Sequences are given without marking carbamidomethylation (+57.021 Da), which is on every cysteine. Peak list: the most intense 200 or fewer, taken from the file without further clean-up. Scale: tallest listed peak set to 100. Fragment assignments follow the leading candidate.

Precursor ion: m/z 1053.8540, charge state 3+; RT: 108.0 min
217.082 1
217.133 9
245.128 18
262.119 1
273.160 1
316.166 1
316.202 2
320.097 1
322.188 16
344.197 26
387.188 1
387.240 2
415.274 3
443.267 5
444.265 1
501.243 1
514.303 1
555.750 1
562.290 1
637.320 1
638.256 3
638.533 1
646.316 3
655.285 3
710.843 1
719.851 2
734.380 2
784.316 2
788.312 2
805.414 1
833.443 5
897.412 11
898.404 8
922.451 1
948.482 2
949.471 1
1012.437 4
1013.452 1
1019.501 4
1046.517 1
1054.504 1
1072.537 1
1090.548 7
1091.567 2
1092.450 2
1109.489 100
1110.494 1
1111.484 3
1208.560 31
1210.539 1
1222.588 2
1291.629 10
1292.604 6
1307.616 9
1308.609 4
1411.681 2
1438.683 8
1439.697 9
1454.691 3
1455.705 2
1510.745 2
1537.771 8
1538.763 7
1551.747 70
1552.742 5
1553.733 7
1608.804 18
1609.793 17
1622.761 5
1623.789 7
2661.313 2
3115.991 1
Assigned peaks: 322.188 y2 +FR; 655.285 y4 +W[+31.9898]D; 784.316 y5 +E; 897.412 y6 +L; 1012.437 y7 +D; 1109.489 y8 +P; 1208.560 y9 +V; 1307.616 y10 +V; 1454.691 y11 +F; 1551.747 y12 +P; 1622.761 y13 +A; 387.188 b4; 734.380 b7 +PIH; 833.443 b8 +V; 948.482 b9 +D; 1019.501 b10 +A; 1090.548 b11 +A; 1291.629 b14 +SGG; 646.316 b14 2+; 1438.683 b15 +F; 719.851 b15 2+; 1537.771 b16 +V; 1608.804 b17 +A; 638.256 y4-NH3; 1092.450 y8-NH3; 1072.537 b11-H2O; 637.320 b14-H2O 2+; 710.843 b15-H2O 2+; 217.082 int DT; 217.133 int PF-CO; 245.128 int PF; 262.119 int GGF; 316.166 int APF; 344.197 int PFV; 443.267 int PFVV; 788.312 int PDLEW[+31.9898]D; 1110.494 y8 isotope; 1308.609 y10 isotope; 1439.697 b15 isotope; 1455.705 y11 isotope; 1538.763 b16 isotope; 1552.742 y12 isotope; 1553.733 y12 2nd isotope
Likeliest peptide: GLDTPIHVDAASGGFVAPFVVPDLEW[+31.9898]DFR (high)
Molecular formula: C146H211N35O44 | Matched intensity: 86% | Protein: Glutamate decarboxylase (SMACR_12755, A0A8S8ZNC3) | Position in protein: 260-288 | Taxon: Sordaria macrospora | Residues the ladder does not order: G1-T4, P5-H7, S12-G14, W26-D27, F28-R29

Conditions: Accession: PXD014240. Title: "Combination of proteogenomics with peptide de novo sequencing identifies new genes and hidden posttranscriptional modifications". Species of origin: Sordaria macrospora. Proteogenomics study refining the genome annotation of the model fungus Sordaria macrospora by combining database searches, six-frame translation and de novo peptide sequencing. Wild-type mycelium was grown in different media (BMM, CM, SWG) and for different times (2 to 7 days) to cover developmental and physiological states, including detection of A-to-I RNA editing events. Recorded for this sample: strain: R19027 (wild type); genotype: wild type; genome: PRJNA391581; material: mycelium; time: 7 days; medium: BMM liquid medium; method: trypsin digestion, pH 8. Digest: trypsin.